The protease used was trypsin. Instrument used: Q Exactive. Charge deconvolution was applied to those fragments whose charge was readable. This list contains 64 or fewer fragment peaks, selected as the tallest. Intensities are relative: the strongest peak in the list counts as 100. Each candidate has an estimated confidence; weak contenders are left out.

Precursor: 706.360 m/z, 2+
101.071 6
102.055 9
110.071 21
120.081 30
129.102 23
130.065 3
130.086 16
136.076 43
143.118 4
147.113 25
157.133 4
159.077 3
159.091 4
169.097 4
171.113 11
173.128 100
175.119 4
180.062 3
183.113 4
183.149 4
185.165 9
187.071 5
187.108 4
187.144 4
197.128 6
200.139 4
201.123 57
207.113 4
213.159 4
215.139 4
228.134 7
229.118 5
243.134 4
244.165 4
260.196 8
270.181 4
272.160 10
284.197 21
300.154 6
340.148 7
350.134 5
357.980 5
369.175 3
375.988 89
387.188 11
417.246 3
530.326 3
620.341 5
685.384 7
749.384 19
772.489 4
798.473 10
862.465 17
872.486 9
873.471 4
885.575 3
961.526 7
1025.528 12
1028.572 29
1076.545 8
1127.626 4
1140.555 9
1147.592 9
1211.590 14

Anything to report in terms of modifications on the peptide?
Yes. Present: oxidation on M9.

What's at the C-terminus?
Lysine, i.e. K.

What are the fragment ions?
y1 +K (147.11), y2 +I (260.20), y5 +NM[Oxidation]V (620.34), y6 +E (749.38), y7 +L (862.47), y8 +Y (1025.53), y9 +D (1140.56), y10 +A (1211.59), b2 +SL (201.12), b3 +A (272.16), b4 +D (387.19), y1-H2O (129.10), y1-NH3 (130.09), y6-CH4SO (685.38), y7-CH4SO (798.47), y8-CH4SO (961.53), y10-CH4SO (1147.59), b2-H2O (183.11), b4-H2O (369.18), a2 (173.13), a3 (244.17), internal AD-CO (159.08), internal VI-CO (185.17), internal AD (187.07), internal VI (213.16), internal LE-CO (215.14), internal LE (243.13), internal LAD (300.15), internal ADY (350.13), imm. E (102.06), imm. Y (136.08)

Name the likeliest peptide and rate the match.
SLADYLENM[Oxidation]VIK
Chance of being right: 0.99